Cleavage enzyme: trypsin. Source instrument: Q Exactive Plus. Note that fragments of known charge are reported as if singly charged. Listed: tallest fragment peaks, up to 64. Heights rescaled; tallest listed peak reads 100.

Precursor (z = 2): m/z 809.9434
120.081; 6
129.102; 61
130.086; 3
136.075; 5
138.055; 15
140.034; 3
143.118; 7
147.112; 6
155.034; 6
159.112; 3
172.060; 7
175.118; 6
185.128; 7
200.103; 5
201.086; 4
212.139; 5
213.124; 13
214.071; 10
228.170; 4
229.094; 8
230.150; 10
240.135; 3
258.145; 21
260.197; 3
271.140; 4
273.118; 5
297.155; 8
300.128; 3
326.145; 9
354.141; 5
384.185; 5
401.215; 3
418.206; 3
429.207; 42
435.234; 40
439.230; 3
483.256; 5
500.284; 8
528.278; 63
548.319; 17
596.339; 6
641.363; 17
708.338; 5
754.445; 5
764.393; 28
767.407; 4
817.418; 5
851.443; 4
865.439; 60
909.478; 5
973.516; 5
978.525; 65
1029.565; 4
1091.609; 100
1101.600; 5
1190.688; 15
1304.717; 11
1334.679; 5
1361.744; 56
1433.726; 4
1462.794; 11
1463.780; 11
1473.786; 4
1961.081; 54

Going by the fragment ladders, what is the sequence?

A precursor at m/z 809.9434 with charge 2+ means a neutral mass of 1617.872 Da.

y ions in order from the C-terminus, measured from water plus a proton (19.018):
y1 175.118: +156.100 = R
y3 435.234: +260.116 = possibly L/I + M(+15.99), or P + Y
y4 548.319: +113.085 = L/I
y6 764.393: +216.074 = possibly D + T, or E + S
y7 865.439: +101.046 = T
y8 978.525: +113.086 = L/I
y9 1091.609: +113.084 = L/I
y10 1190.688: +99.079 = V
y11 1304.717: +114.029 = N
y12 1361.744: +57.027 = G
y13 1462.794: +101.050 = T
From the last y ion to the whole peptide (MH+): 156.09 = V with the terminal +57.02

b series, read from the N-terminus, beginning at a proton (1.007):
b2 258.145: +257.138 = possibly E + K, or R + T
b4 429.207: +171.062 = possibly G + N
b5 528.278: +99.071 = V
b6 641.363: +113.085 = L/I
b7 754.445: +113.082 = L/I

So far the sequence reads (cam)-VTGNVLLT[gap 216.074]L[gap 260.116]R, with masses in place of the unread parts. L is written for L/I.

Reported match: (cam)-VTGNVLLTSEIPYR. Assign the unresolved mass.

SE weighs 216.075, for the gap of 216.074.
PY weighs 260.116, for the gap of 260.116.
Total: 1617.873 Da calculated, 1617.872 Da from the precursor.

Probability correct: 90%
Annotation:
a1	129.102
imm. Y	136.075
y1	175.118
a2	230.150
b2-H2O	240.135
b2	258.145
internal GNV	271.140
internal TGN	273.118
b3-H2O	297.155
a4	401.215
y3-NH3	418.206
b4	429.207
y3	435.234
a5	500.284
b5	528.278
y4	548.319
b6	641.363
b7	754.445
y6	764.393
y7	865.439
y8	978.525
y9	1091.609
y10	1190.688
y11	1304.717
y12	1361.744
y13	1462.794